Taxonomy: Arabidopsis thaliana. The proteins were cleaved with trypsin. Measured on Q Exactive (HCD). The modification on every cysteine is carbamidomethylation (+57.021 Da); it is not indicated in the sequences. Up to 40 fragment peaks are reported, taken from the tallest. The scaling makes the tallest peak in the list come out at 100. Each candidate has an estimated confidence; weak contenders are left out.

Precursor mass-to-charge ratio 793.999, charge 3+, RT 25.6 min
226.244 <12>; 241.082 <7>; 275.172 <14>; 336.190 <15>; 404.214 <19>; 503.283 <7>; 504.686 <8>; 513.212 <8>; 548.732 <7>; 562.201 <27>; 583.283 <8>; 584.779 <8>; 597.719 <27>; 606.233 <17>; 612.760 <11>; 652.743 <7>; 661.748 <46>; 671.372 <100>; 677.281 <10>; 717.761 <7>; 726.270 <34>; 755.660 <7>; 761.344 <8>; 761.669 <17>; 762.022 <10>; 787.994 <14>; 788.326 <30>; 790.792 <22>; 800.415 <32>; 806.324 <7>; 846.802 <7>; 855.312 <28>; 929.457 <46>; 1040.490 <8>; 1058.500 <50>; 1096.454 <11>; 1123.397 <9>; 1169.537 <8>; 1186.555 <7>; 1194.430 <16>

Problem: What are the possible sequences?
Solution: KSTEHS[+79.9663]EEDAQEEEPAVEGAK
Confidence in the match: 90%
Close rivals: KS[+79.9663]TEHSEEDAQEEEPAVEGAK 5%
The peaks do not settle the modification site.

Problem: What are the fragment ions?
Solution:
y3: 275.172
y4: 404.214
y5: 503.283
y7: 671.372
y7^2+: 336.190
y8: 800.415
y9: 929.457
y10: 1058.500
y11: 1186.555
b5: 583.283
b8^2+: 504.686
b9: 1123.397
b9^2+: 562.201
b10: 1194.430
b10^2+: 597.719
b11^2+: 661.748
b12^2+: 726.270
b13^2+: 790.792
b14^2+: 855.312
y10-H2O: 1040.490
y11-NH3: 1169.537
y11-H2O^2+: 584.779
b9-H3PO4^2+: 513.212
b10-H3PO4: 1096.454
b10-H3PO4^2+: 548.732
b11-H3PO4^2+: 612.760
b11-H2O^2+: 652.743
b12-H3PO4^2+: 677.281
b12-NH3^2+: 717.761
b14-H3PO4^2+: 806.324
b14-NH3^2+: 846.802
parent-H3PO4^3+: 761.344
parent-H2O^3+: 787.994
parent-NH3^3+: 788.326

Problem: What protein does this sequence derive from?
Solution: Eukaryotic translation initiation factor 4B3 (EIF4B3, Q9SZP8), residues 382 to 402; number of other genes with the same peptide: 1.

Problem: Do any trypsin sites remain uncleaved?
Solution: 1 skipped, after K1.

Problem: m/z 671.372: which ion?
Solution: What appears at m/z 671.372 is y7, namely the last 7 residues (PAVEGAK), charge 1+.